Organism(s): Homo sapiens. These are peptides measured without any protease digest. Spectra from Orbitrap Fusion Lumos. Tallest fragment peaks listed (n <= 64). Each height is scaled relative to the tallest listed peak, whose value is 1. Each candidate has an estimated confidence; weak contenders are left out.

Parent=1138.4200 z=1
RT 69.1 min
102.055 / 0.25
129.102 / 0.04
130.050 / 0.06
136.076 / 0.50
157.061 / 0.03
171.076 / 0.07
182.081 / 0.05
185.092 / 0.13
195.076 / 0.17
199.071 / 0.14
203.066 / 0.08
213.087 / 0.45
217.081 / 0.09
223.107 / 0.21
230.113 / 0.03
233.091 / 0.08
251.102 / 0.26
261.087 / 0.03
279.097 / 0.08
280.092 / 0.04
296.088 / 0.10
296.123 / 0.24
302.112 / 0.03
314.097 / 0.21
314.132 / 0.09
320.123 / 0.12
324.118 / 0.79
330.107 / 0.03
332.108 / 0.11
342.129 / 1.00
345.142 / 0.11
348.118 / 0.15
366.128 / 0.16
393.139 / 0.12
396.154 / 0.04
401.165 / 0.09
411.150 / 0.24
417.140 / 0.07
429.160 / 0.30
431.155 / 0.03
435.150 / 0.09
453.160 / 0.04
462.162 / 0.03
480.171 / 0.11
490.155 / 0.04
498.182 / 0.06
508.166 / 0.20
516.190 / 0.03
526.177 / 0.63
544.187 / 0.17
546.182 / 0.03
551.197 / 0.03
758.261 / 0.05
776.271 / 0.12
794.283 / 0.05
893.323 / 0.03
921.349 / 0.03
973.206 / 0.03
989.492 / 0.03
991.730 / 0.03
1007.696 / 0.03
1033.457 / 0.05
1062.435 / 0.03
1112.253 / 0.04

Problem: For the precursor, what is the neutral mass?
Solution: 1137.413 Da, calculated as (m/z − 1.00728) × 1.

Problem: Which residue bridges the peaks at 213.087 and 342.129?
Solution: The gap amounts to 129.042; the matching residue is glutamate (E) at residue mass 129.043.

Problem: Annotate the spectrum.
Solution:
  182.08 y1 +Y
  345.14 y2 +Y
  213.09 b2 +(-17.03)-QT
  342.13 b3 +E
  429.16 b4 +S
  544.19 b5 +D
  794.28 b7 +YS
  411.15 b4-H2O
  526.18 b5-H2O
  776.27 b7-H2O
  185.09 a2
  314.13 a3
  401.17 a4
  516.19 a5
  199.07 ES-H2O internal
  203.07 SD internal
  217.08 ES internal
  223.11 YS-CO internal
  233.09 YS-H2O internal
  251.10 YS internal
  279.10 DY internal
  314.10 ESD-H2O internal
  332.11 ESD internal
  348.12 SDY-H2O internal
  366.13 SDY internal
  453.16 SDYS internal
  102.06 Imm-E
  136.08 Imm-Y

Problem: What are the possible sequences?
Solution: (-17.03)-QTESDYSYY (confidence 99%)

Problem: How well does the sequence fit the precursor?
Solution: The theoretical m/z is 1138.4211, which gives an error of -1.0 ppm.

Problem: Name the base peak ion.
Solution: m/z 342.129: b3, the first 3 residues (QTE), charge 1+.